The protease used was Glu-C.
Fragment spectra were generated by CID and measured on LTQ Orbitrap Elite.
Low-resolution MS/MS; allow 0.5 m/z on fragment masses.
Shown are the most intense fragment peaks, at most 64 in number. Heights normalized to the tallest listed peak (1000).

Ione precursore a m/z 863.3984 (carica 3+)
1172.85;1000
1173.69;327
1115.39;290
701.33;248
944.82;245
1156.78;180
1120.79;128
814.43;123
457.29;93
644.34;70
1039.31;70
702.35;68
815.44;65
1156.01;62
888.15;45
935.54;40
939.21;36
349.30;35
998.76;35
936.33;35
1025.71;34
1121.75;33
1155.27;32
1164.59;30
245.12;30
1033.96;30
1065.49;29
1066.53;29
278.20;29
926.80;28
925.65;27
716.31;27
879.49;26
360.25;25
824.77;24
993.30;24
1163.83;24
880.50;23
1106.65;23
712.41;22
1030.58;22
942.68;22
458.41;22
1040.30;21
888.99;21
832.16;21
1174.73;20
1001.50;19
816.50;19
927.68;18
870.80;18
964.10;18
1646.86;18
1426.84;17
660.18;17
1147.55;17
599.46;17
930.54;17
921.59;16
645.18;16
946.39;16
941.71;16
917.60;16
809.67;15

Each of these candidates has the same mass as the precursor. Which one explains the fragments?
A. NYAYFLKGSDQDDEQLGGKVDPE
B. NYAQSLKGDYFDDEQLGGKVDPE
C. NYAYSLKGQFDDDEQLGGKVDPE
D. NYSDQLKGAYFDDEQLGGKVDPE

C

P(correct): 99%
Interpreted peaks:
m/z 245.12: y2+
m/z 278.20: b2+
m/z 349.30: b3+
m/z 360.25: y3+
m/z 701.33: y7+
m/z 702.35: y7+ isotope
m/z 712.41: b6+
m/z 814.43: y8+
m/z 815.44: y8+ isotope
m/z 888.15: b15++
m/z 935.54: b16-H2O++
m/z 939.21: y17++
m/z 944.82: b16++
m/z 1065.49: b19++
m/z 1115.39: b20++
m/z 1120.79: y20++
m/z 1156.01: y21++
m/z 1172.85: b21++